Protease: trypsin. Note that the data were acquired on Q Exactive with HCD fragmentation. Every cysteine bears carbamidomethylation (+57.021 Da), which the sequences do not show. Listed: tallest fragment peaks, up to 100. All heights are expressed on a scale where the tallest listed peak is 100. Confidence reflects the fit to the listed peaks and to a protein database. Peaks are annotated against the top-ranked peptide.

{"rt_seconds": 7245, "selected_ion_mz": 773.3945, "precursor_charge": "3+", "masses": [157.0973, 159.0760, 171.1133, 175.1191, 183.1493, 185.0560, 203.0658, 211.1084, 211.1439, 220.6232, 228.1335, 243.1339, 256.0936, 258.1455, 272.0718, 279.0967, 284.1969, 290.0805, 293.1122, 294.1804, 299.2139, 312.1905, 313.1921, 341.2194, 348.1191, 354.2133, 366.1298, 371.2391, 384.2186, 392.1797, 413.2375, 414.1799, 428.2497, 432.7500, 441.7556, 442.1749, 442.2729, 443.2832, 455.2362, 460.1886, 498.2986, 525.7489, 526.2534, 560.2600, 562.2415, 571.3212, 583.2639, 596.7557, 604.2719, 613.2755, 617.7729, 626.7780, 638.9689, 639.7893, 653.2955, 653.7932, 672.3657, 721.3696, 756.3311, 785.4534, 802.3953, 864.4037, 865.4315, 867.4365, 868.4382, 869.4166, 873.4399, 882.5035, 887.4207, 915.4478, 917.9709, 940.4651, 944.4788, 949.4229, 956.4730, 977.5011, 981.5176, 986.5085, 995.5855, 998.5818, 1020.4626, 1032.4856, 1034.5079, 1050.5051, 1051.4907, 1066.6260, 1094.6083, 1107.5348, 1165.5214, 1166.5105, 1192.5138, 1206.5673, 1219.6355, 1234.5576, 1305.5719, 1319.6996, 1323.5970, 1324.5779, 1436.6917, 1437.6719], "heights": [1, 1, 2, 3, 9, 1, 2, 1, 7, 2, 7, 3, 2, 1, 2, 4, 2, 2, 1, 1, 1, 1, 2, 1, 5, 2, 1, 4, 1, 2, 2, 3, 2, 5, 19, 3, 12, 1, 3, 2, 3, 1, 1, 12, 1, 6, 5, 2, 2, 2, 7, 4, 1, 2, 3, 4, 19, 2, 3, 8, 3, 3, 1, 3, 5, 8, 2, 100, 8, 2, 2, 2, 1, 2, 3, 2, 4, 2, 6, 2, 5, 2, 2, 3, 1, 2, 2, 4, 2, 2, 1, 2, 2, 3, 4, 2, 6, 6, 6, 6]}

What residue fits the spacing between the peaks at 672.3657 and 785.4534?
Taking the difference yields 113.0877, in agreement with leucine or isoleucine (L/I), residue mass 113.0841.

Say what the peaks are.
175.1191: y1 +R; 371.2391: y3 +PV; 442.2729: y4 +A; 571.3212: y5 +E; 672.3657: y6 +T; 785.4534: y7 +L; 882.5035: y8 +P; 441.7556: y8²⁺; 995.5855: y9 +L; 498.2986: y9²⁺; 1066.6260: y10 +A; 290.0805: b2 +EC; 460.1886: b4 +GI; 887.4207: b8; 1050.5051: b9 +Y; 525.7489: b9²⁺; 1165.5214: b10 +D; 583.2639: b10²⁺; 626.7780: b11²⁺ +S; 1323.5970: b12 +A; 1436.6917: b13 +L; 354.2133: y3-NH3; 384.2186: y7-H2O²⁺; 432.7500: y8-H2O²⁺; 272.0718: b2-H2O; 442.1749: b4-H2O; 756.3311: b7-H2O; 869.4166: b8-H2O; 1032.4856: b9-H2O; 1234.5576: b11-H2O; 617.7729: b11-H2O²⁺; 1305.5719: b12-H2O; 653.2955: b12-H2O²⁺; 653.7932: b12-NH3²⁺; 865.4315: b16-H2O²⁺; 159.0760: int SA; 171.1133: int GI; 183.1493: int LP-CO; 185.0560: int DS-H2O; 203.0658: int DS; 211.1439: int LP; 243.1339: int EI; 279.0967: int YD; 294.1804: int PLT-H2O; 312.1905: int PLT; 348.1191: int YDS-H2O; 366.1298: int YDS; 392.1797: int IYD; 428.2497: int IKGE; 526.2534: b9²⁺ 13C

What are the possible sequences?
ECGIKGEIYDSALPLTEAPVR
Assignment confidence: high, 99%
Next best: none close

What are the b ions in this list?
b2, b4, b8, b9, b10, b11, b12 and b13.